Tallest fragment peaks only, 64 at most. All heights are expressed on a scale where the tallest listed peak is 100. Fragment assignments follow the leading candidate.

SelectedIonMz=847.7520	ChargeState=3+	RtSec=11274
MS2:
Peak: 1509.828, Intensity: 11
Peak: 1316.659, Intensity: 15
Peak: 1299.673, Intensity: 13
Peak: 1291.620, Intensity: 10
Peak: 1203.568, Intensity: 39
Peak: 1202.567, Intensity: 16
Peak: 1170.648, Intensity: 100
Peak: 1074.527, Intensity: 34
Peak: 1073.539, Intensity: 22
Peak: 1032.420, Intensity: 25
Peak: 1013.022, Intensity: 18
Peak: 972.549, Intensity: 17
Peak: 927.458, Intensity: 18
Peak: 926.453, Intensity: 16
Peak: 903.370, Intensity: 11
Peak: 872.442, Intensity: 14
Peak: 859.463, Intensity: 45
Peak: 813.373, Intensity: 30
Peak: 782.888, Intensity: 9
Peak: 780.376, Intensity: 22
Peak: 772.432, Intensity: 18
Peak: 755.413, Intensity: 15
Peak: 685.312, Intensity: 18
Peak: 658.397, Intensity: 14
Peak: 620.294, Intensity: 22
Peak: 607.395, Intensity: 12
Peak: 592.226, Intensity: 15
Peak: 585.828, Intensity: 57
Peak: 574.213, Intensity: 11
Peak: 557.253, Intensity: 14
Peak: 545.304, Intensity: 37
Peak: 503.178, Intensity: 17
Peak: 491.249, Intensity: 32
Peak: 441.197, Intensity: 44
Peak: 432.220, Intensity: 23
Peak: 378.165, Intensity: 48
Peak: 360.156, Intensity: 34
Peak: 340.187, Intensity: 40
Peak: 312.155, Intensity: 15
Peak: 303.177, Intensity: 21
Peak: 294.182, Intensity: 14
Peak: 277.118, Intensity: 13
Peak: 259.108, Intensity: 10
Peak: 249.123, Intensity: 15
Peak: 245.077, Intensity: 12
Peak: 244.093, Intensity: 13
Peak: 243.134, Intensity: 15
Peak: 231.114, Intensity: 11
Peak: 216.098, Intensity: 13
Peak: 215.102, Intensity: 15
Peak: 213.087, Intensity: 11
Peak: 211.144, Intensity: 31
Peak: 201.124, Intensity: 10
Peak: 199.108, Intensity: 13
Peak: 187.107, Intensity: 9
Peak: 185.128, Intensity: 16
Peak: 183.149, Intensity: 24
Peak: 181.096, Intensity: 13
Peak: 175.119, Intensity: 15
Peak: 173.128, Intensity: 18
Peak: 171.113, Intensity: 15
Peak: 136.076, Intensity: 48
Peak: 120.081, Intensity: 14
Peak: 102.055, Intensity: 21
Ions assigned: 102.055: a1, 120.081: imm(F), 171.113: internal PT-CO, 173.128: internal LS-CO, 175.119: y1, 181.096: internal PT-H2O, 183.149: internal PL-CO, 187.107: internal DV-CO, 199.108: internal PT, 201.124: internal LS, 211.144: internal PL, 213.087: internal PD, 215.102: internal DV, 243.134: internal LE, 245.077: internal ED, 249.123: a2, 259.108: b2-H2O, 277.118: b2, 303.177: y2, 312.155: internal PDV, 340.187: internal EPL, 378.165: a3, 432.220: y3, 441.197: internal PDVE, 503.178: b4-H2O, 545.304: y4, 574.213: b5-H2O, 585.828: y10 2+, 592.226: b5, 755.413: y13 2+, 772.432: y6, 859.463: y7, 903.370: b8, 972.549: y8, 1032.420: b9, 1170.648: y10, 1509.828: y13
Proposed peptide: EFEDAPDVEPLEPTLSNIIEQR, probability 99%
Matched intensity: 61%; Protein: ATPase GET3 (GET3, O43681); Position in protein: 14-35; Protein's organism: Homo sapiens; Precursor neutral mass: 2540.234 Da

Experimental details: The sample analysed here came from Homo sapiens. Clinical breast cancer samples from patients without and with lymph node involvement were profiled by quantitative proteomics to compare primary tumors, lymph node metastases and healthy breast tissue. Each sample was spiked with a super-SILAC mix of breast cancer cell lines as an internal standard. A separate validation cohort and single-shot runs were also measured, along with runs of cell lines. These are HCD spectra.